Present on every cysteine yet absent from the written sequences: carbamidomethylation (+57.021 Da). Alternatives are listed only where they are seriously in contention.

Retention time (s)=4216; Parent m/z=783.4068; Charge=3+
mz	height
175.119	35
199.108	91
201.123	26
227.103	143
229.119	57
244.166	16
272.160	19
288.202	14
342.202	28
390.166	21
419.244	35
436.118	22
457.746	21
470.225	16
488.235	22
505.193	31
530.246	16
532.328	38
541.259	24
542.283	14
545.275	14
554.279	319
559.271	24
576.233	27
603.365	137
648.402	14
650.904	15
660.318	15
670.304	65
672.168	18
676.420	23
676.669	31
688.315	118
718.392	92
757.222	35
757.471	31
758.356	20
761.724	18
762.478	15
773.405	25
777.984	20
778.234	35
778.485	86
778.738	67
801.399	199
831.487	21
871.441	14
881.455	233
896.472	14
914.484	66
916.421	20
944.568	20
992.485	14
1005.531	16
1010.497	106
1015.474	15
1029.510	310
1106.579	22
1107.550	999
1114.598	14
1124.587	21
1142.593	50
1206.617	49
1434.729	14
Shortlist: {"TGLSEAEIIDIVPEYDAIMLR": 0.99}
Mods: none; Theoretical neutral mass: 2347.1981 Da; Bonds covered: 17 of 20; Protein match: D-3-phosphoglycerate dehydrogenase (serA, P73821); Protein positions: 56-76
Peak identities:
  175.119 y1 +R
  288.202 y2 +L
  419.244 y3 +M
  532.328 y4 +I
  603.365 y5 +A
  718.392 y6 +D
  881.455 y7 +Y
  1010.497 y8 +E
  1107.550 y9 +P
  554.279 y9^2
  1206.617 y10 +V
  1434.729 y12 +DI
  272.160 b3 +TGL
  488.235 b5 +SE
  559.271 b6 +A
  688.315 b7 +E
  801.399 b8 +I
  914.484 b9 +I
  1029.510 b10 +D
  1142.593 b11 +I
  992.485 y8-18
  545.275 y9-18^2
  470.225 b5-18
  541.259 b6-18
  670.304 b7-18
  896.472 b9-18
  1124.587 b11-18
  244.166 a3
  660.318 a7
  773.405 a8
  1114.598 a11
  199.108 internal PE-28
  201.123 internal LS
  227.103 internal PE
  229.119 internal ID
  342.202 internal IID
  390.166 internal PEY
  505.193 internal PEYD
  576.233 internal PEYDA

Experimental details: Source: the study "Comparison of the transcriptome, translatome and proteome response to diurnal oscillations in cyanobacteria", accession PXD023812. Derived from Synechocystis sp. PCC 6803 substr. GT-I. Experimental condition: strain: PCC 6803 substrain GT-I; material: cells; medium: BG-11; setting: turbidostat photobioreactor, artificial day-night light regime, 7% CO2. Digestion protease: trypsin. The instrument in this experiment was Q Exactive HF; ions were fragmented by HCD.